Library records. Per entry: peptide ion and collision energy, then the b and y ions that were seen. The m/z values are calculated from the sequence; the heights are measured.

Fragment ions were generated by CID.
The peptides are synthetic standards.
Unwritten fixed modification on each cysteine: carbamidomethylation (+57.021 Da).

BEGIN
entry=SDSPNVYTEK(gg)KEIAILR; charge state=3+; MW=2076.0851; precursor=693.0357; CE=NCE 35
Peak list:
(203.066;1) = b2
(288.203;3) = y2
(290.098;3) = b3
(387.151;1) = b4
(401.287;4) = y3
(421.777;4) = y7++
(472.324;10) = y4
(501.194;1) = b5
(542.846;19) = y8++
(585.408;9) = y5
(600.262;10) = b6
(607.367;5) = y9++
(618.281;1) = b10++
(657.891;30) = y10++
(682.328;5) = b11++
(714.451;8) = y6
(739.422;86) = y11++
(746.849;5) = b12++
(763.326;1) = b7
(788.956;19) = y12++
(803.391;4) = b13++
(838.910;3) = b14++
(842.546;1) = y7
(845.978;16) = y13++
(894.504;100) = y14++
(938.020;28) = y15++
(951.994;3) = b16++
(995.534;5) = y16++
END

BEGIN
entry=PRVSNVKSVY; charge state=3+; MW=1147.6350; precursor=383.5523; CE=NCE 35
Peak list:
(182.081;36) = y1
(220.634;1) = b4++
(254.161;2) = b2
(277.656;5) = b5++
(298.176;2) = y5++
(327.190;5) = b6++
(353.230;3) = b3
(368.182;19) = y3
(391.238;4) = b7++
(434.754;4) = b8++
(440.262;2) = b4
(484.288;100) = b9++
(496.277;14) = y4
(526.298;1) = y9++
(554.305;8) = b5
(595.345;3) = y5
(653.373;7) = b6
(781.468;1) = b7
END

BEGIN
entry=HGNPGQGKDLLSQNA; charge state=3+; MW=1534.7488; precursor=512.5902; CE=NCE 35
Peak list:
(204.098;10) = y2
(232.106;5) = b5++
(296.135;9) = b6++
(309.131;10) = b3
(324.646;2) = b7++
(332.156;4) = y3
(388.694;3) = b8++
(406.183;1) = b4
(419.188;40) = y4
(444.743;10) = y8++
(446.207;6) = b9++
(463.205;10) = b5
(473.254;6) = y9++
(502.749;30) = b10++
(532.273;9) = y5
(537.283;2) = y10++
(559.291;100) = b11++
(591.263;11) = b6
(602.807;15) = b12++
(614.320;2) = y12++
(645.357;2) = y6
(648.285;5) = b7
(666.836;81) = b13++
(671.341;1) = y13++
(723.858;47) = b14++
(760.384;1) = y7
(945.500;2) = y9
END

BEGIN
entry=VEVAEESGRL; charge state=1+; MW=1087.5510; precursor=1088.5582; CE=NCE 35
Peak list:
(328.187;2) = b3
(345.224;1) = y3
(399.224;2) = b4
(432.257;23) = y4
(528.266;3) = b5
(561.299;24) = y5
(657.309;3) = b6
(690.342;3) = y6
(744.341;3) = b7
(761.379;4) = y7
(860.447;100) = y8
(957.464;44) = b9
END

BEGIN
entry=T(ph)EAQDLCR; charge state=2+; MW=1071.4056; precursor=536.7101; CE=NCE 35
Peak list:
(175.119;26) = y1
(311.064;19) = b2
(335.150;74) = y2
(346.163;3) = y5++
(381.682;3) = y6++
(382.101;42) = b3
(446.203;6) = y7++
(448.234;38) = y3
(510.160;32) = b4
(563.261;70) = y4
(625.187;10) = b5
(691.319;100) = y5
(738.271;11) = b6
(762.356;69) = y6
(891.399;6) = y7
(898.301;11) = b7
END

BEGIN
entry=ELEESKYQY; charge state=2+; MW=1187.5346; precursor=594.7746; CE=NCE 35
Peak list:
(182.081;55) = y1
(243.134;17) = b2
(301.153;3) = y4++
(310.140;22) = y2
(372.177;12) = b3
(440.208;12) = b7++
(473.203;42) = y3
(473.711;11) = y7++
(501.219;12) = b4
(504.238;45) = b8++
(530.253;8) = y8++
(601.298;44) = y4
(688.330;100) = y5
(716.346;8) = b6
(817.373;69) = y6
(879.409;17) = b7
(946.415;61) = y7
(1007.468;67) = b8
END